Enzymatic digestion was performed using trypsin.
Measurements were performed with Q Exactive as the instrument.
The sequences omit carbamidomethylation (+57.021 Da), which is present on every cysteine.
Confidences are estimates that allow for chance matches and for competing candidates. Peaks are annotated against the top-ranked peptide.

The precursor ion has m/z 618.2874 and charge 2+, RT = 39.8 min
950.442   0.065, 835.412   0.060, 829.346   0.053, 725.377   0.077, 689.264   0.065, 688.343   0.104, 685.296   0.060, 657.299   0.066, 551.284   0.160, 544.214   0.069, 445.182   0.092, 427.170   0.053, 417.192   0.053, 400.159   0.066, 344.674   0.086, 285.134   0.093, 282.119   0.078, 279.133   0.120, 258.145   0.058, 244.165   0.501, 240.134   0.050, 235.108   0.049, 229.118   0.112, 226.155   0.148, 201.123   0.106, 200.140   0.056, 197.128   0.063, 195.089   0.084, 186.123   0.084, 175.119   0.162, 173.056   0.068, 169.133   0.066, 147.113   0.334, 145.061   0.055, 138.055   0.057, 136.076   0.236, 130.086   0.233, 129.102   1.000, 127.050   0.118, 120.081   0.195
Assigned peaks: 147.113 = y1+ +K; 244.165 = y2+ +P; 551.284 = y5+ +GSY; 688.343 = y6+ +H; 344.674 = y6++; 835.412 = y7+ +F; 950.442 = y8+ +D; 173.056 = b2+ +GD; 685.296 = b6+; 829.346 = b8+ +GS; 129.102 = y1-H2O+; 130.086 = y1-NH3+; 226.155 = y2-H2O+; 145.061 = a2+; 258.145 = a3+; 657.299 = a6+; 195.089 = internal HG; 201.123 = internal DI-CO; 229.118 = internal DI; 282.119 = internal HGS; 285.134 = internal FH; 445.182 = internal HGSY; 120.081 = Imm-F; 136.076 = Imm-Y
ID: GDIDFHGSYPK (very strong)
Elemental formula: C56H78N14O18; Theoretical neutral mass: 1234.5619 Da; Precursor error: -1.3 ppm; Cleavages seen: 8 of 10; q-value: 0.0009; Precursor neutral mass: 1234.560 Da; Termini: one end was not made by the enzyme